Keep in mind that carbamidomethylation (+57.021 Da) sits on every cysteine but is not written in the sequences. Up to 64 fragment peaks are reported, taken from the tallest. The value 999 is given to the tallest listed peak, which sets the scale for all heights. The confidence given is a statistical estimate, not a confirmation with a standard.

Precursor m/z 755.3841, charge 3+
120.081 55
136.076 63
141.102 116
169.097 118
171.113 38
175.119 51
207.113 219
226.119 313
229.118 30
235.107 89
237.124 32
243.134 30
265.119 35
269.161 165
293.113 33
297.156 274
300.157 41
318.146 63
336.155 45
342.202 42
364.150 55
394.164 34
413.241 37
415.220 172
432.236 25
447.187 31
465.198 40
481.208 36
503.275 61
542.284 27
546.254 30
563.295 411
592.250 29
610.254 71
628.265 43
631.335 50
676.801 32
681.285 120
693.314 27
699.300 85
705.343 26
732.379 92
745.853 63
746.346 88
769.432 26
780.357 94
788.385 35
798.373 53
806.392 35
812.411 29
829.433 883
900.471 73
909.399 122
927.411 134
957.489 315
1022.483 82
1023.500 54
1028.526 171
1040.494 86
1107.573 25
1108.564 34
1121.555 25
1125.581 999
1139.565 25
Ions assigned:
* 120.08 = Imm-F
* 136.08 = Imm-Y
* 141.10 = internal PA-CO
* 169.10 = internal PA
* 171.11 = internal AV
* 175.12 = y1
* 207.11 = a2
* 226.12 = internal PAG
* 229.12 = internal VE
* 235.11 = b2
* 237.12 = internal TY-CO
* 243.13 = internal EL
* 265.12 = internal TY
* 293.11 = internal YE
* 297.16 = internal PAGA
* 300.16 = internal EAV
* 318.15 = b3-H2O
* 336.16 = b3
* 342.20 = internal VEL
* 364.15 = internal YEA
* 394.16 = internal TYE
* 413.24 = internal AVEL
* 415.22 = y7++
* 432.24 = y3
* 465.20 = internal TYEA
* 481.21 = b4-H2O
* 503.28 = y4
* 563.30 = y11++
* 610.25 = b5-H2O
* 628.27 = b5
* 631.34 = y5
* 681.29 = b6-H2O
* 699.30 = b6
* 732.38 = y6
* 780.36 = b7-H2O
* 798.37 = b7
* 812.41 = y7-NH3
* 829.43 = y7
* 900.47 = y8
* 909.40 = b8-H2O
* 927.41 = b8
* 957.49 = y9
* 1022.48 = b9-H2O
* 1028.53 = y10
* 1040.49 = b9
* 1107.57 = y11-H2O
* 1108.56 = y11-NH3
* 1121.56 = b10-H2O
* 1125.58 = y11
* 1139.57 = b10
Top candidate: SFTYEAVELVPAGAPTQAAWR (prob. 99%)
Formula: C104H154N26O31; Calculated mass: 2263.1273 Da; Matched intensity: 90%; Backbone bonds with an ion: 17 of 20; Protein match: Phosphatidylinositol-3,5-bisphosphate 3-phosphatase MTMR14 (MTMR14, Q8NCE2); Protein's organism: Homo sapiens; Measured neutral mass: 2263.130 Da; Order not fixed by the main ion series: S1-F2, Y4-E5, A19-W20

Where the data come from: Organism of origin: Homo sapiens. These are HCD spectra.